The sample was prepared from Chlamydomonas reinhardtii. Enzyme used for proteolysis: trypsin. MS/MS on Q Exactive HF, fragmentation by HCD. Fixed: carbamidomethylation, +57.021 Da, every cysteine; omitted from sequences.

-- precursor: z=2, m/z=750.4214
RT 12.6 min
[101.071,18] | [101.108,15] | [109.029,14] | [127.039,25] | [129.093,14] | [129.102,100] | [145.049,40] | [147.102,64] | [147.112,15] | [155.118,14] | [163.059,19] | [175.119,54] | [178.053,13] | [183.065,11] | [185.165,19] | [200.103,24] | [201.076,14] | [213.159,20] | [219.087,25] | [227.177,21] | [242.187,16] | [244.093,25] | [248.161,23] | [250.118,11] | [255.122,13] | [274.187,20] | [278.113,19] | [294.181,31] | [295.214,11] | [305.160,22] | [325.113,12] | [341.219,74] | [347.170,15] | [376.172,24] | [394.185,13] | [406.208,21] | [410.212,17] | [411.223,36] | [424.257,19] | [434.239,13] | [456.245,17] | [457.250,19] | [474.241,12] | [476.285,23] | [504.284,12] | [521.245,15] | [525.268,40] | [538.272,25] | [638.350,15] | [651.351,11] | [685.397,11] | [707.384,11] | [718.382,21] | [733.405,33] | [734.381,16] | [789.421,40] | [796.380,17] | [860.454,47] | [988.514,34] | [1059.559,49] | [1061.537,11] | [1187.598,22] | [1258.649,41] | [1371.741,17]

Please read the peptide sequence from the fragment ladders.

The precursor has m/z 750.4214 and charge 2+, which gives a neutral mass of 1498.828 Da.

The y series is read from the C-terminus and starts from water plus a proton (19.018):
y1 175.119: +156.101 = R
y 434.239: +259.120 = a gap, perhaps K + M
y 718.382: +284.143 = a gap, perhaps F + H, or Q + R
y 789.421: +71.039 = A
y 860.454: +71.033 = A
y 988.514: +128.060 = Q
y 1059.559: +71.045 = A
y 1187.598: +128.039 = Q
y 1258.649: +71.051 = A
y 1371.741: +113.092 = L/I
Taking the last y ion from MH+ leaves 128.09 = K

Reading, N- to C-terminus: KLAQAQAA<284.143><259.120>R (unresolved stretches are given as masses). Each L may be isoleucine.

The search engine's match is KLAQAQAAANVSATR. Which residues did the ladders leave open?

The gap of 284.143 is ANV, calculated 284.148.
The gap of 259.120 is SAT, calculated 259.117.
Its calculated mass is 1498.822 Da, and the precursor gives 1498.828.

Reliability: 0.99
Assigned peaks:
175.119 y1 +R
434.239 y4 +SAT
718.382 y7 +ANV
789.421 y8 +A
860.454 y9 +A
988.514 y10 +Q
1059.559 y11 +A
1187.598 y12 +Q
1258.649 y13 +A
1371.741 y14 +L
242.187 b2 +KL
295.214 b3-H2O
424.257 b4-NH3
101.108 a1
101.071 Q immonium